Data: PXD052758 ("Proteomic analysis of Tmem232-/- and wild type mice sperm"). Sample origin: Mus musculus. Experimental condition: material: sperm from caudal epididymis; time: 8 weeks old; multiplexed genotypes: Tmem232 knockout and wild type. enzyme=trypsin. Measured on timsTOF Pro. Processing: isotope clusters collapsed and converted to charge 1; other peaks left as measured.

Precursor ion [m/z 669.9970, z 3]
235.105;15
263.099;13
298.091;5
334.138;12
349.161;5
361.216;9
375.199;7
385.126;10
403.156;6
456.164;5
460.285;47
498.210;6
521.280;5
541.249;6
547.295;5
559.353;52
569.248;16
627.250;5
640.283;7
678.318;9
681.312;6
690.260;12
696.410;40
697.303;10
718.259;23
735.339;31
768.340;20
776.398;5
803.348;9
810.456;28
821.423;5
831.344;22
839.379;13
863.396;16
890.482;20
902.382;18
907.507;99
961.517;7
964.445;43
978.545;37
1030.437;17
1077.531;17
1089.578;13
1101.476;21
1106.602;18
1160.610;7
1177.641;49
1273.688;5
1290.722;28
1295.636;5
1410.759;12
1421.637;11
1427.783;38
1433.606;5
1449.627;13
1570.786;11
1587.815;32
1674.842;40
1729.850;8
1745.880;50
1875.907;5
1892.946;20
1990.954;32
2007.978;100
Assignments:
ion	m/z
a2	235.105
b2	263.099
b3	334.138
int PNH	349.161
y3	361.216
int SC(cam)H	385.126
b4-H2O	403.156
int ASC(cam)H	456.164
y4	460.285
int SC(cam)HL	498.210
int PNHVV	547.295
y5	559.353
a6	690.260
y6	696.410
b6	718.259
a7	803.348
y7	810.456
b7	831.344
y8-NH3	890.482
b8	902.382
y8	907.507
y9-NH3	961.517
y9	978.545
b9	1030.437
y10-NH3	1089.578
b10	1101.476
y10	1106.602
y11-NH3	1160.610
y11	1177.641
y12-NH3	1273.688
y12	1290.722
y13-NH3	1410.759
a13	1421.637
y13	1427.783
b13	1449.627
y14-NH3	1570.786
y14	1587.815
y15	1674.842
y16	1745.880
y17-NH3	1875.907
y17	1892.946
p	2007.978
Leading candidate: DFASC(cam)HLAQAPNHVVVSR
Posterior probability: 99%
Formula: C86H134N28O26S; Monoisotopic mass: 2006.9745 Da; Error: -2.6 ppm; Order not shown by the fragments: V16-R18